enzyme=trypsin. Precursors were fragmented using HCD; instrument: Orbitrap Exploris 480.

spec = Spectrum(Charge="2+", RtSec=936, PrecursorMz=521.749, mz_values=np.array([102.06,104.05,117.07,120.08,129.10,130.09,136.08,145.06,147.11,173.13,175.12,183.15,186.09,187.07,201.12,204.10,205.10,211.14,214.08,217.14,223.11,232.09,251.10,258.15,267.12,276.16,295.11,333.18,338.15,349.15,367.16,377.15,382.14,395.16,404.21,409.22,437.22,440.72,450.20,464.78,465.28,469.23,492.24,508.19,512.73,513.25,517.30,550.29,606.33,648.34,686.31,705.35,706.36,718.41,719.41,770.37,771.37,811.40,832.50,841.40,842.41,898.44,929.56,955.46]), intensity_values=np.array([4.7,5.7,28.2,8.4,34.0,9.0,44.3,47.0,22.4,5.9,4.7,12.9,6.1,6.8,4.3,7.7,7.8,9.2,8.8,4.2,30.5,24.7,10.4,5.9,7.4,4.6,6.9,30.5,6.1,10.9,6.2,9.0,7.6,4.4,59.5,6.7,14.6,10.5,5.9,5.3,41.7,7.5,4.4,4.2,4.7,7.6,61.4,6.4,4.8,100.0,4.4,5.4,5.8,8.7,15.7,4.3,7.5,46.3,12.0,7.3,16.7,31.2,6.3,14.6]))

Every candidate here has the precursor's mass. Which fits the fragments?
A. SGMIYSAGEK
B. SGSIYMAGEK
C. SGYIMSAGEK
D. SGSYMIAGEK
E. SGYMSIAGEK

D; SGSYMIAGEK.

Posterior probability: 99%
Peak identities: 102.06 Imm-E, 104.05 Imm-M, 117.07 a2, 129.10 y1-H2O, 130.09 y1-NH3, 136.08 Imm-Y, 145.06 b2, 147.11 y1, 187.07 internal-GE, 204.10 a3, 214.08 b3-H2O, 223.11 internal-SY-CO, 232.09 b3, 251.10 internal-SY, 258.15 y2-H2O, 267.12 internal-YM-CO, 276.16 y2, 295.11 internal-YM, 333.18 y3, 367.16 a4, 377.15 b4-H2O, 382.14 internal-SYM, 395.16 b4, 404.21 y4, 440.72 y8-H2O²⁺, 469.23 y9-H2O²⁺, 508.19 b5-H2O, 517.30 y5, 648.34 y6, 811.40 y7, 898.44 y8, 955.46 y9